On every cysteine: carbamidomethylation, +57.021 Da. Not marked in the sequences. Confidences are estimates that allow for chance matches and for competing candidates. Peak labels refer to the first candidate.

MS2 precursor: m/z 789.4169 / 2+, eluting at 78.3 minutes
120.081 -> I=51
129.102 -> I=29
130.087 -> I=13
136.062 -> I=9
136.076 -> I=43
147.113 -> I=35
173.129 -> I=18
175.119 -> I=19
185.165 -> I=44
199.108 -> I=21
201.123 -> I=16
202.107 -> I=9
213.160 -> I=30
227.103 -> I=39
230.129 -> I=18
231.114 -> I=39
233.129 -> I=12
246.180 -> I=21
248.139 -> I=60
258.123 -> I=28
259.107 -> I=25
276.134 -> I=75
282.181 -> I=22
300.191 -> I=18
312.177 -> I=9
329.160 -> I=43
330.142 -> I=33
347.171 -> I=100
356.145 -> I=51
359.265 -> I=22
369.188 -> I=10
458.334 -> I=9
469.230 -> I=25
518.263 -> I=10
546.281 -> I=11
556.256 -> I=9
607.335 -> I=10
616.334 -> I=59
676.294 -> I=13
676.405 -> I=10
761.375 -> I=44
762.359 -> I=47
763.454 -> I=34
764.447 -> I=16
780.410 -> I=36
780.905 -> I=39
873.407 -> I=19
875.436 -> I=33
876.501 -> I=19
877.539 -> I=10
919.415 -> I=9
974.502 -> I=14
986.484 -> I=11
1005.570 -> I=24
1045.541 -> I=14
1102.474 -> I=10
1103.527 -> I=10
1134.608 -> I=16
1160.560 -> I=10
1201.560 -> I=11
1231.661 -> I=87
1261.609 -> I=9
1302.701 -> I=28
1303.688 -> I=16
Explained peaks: 347.171 b3, 1231.661 y11, 276.134 b2, 248.139 a2, 616.334 y11^2, 120.081 Imm-F, 356.145 internal PEE, 185.165 internal VL-CO, 329.160 b3-H2O, 227.103 internal PE, 780.905 prec-NH3^2, 780.410 prec-H2O^2, 147.113 y1, 330.142 b3-NH3, 213.160 internal VL, 129.102 y1-H2O, 258.123 b2-H2O, 1302.701 y12, 469.230 internal PEEI, 259.107 b2-NH3, 1005.570 y9, 359.265 y3, 246.180 y2, 199.108 internal PE-CO, 173.129 internal IS-CO, 201.123 internal IS, 1134.608 y10, 130.087 y1-NH3, 1201.560 b11-H2O, 607.335 y11-H2O^2, 676.405 y6, 458.334 y4
Assignment: QFAPEEISSMVLVK
Match probability: 0.99
Chemical formula: C71H116N16O22S
Theoretical neutral mass: 1576.8171 Da
Precursor mass error: +1.4 ppm
Matched intensity: 66%
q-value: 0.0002
Source protein: Molecular chaperones HSP70/HSC70, HSP70 superfamily (HSP, D8LI58)
Organism: Ectocarpus siliculosus
Precursor neutral mass: 1576.819 Da
Order taken from the database: Q1-F2, E6-S8, S9-M10

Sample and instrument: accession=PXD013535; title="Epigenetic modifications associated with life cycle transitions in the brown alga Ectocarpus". Origin (species): Ectocarpus siliculosus. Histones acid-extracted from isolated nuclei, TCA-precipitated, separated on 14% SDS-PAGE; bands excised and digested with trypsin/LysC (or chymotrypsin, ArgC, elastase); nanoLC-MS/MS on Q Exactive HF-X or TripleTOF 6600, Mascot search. The sample: strain: Ec32; material: histones from isolated nuclei; extract: acid-extracted histones, SDS-PAGE gel band, protease digest. Protease for the digest: trypsin. Instrument: Q Exactive HF-X, HCD.